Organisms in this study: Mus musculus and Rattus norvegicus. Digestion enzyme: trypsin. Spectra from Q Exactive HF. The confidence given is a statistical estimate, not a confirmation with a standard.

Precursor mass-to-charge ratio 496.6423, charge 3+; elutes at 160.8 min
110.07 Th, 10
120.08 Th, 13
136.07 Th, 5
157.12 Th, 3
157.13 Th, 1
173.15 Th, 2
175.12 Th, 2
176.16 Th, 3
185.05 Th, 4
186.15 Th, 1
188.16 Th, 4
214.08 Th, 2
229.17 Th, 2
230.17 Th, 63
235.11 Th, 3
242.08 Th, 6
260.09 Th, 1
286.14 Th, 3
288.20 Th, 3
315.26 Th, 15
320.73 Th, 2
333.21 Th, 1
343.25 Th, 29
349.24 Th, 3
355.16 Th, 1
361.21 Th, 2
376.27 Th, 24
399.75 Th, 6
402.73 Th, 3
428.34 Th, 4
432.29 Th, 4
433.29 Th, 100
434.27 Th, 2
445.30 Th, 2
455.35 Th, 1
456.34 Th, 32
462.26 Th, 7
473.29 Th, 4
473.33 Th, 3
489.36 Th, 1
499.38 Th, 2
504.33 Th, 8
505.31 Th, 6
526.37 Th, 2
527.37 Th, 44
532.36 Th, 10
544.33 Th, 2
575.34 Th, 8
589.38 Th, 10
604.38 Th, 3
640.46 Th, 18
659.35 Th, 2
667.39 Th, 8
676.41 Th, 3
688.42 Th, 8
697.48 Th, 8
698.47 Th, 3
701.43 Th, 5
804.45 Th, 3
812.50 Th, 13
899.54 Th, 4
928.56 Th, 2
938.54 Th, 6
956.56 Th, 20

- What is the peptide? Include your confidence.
  (tmt)-LLALGDSGVGK(tmt)
Conf.: high, 99%

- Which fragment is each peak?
  433.29 y2 | 230.17 cleaved tag | 527.37 b3 | 456.34 b2 | 343.25 b1 | 376.27 y1 | 956.56 b8 | 640.46 b4 | 315.26 a1 | 812.50 b6 | 532.36 y3 | 589.38 y4 | 697.48 b5 | 242.08 internal GDS-H2O | 938.54 b8-H2O | 428.34 a2 | 899.54 b7 | 286.14 internal LGD | 676.41 y5 | 499.38 a3 | 928.56 a8 | 260.09 internal GDS

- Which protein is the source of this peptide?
  Ras-related protein Rab-27B (Rab27b, Q99P58, Mus musculus), residues 12 to 22 (shared; other genes: 1).